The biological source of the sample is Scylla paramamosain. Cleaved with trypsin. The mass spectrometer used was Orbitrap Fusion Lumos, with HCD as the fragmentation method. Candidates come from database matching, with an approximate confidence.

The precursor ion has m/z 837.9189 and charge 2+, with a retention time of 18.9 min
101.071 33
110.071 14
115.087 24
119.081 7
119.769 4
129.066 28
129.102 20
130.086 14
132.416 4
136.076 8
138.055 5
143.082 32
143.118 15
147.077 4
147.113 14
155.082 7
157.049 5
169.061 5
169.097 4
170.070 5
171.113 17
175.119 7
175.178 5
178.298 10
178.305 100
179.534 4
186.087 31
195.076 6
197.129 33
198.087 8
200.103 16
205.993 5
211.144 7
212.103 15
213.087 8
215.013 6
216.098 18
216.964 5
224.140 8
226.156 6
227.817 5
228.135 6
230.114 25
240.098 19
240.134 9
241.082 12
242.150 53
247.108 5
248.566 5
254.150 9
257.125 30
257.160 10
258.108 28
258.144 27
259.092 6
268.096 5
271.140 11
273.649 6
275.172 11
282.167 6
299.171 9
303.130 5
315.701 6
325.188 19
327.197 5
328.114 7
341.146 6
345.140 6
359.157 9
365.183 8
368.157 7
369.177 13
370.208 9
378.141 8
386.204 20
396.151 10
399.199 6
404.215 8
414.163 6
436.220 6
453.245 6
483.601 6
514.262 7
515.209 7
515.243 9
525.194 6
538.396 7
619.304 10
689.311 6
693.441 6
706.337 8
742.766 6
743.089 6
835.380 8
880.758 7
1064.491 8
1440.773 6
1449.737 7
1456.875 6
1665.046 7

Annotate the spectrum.
147.11: y1 +K; 275.17: y2 +Q; 404.22: y3 +E; 619.30: y5 +SQ; 706.34: y6 +S; 835.38: y7 +E; 1064.49: y9 +TQ; 143.08: b2 +AA; 242.15: b3 +V; 370.21: b5 +AG; 129.10: y1-H2O; 130.09: y1-NH3; 257.16: y2-H2O; 258.14: y2-NH3; 386.20: y3-H2O; 514.26: y4-H2O; 515.24: y4-NH3; 689.31: y6-NH3; 224.14: b3-H2O; 115.09: a2; 228.14: internal VAG; 257.13: internal AGQ; 299.17: internal GQL; 303.13: internal SSQ; 341.15: internal TQE-H2O; 345.14: internal QES; 359.16: internal TQE; 101.07: imm(Q)

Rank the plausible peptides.
AAVAGQLTQESSQEQK
Certainty: 99%

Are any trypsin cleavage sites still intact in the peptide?
Zero missed sites.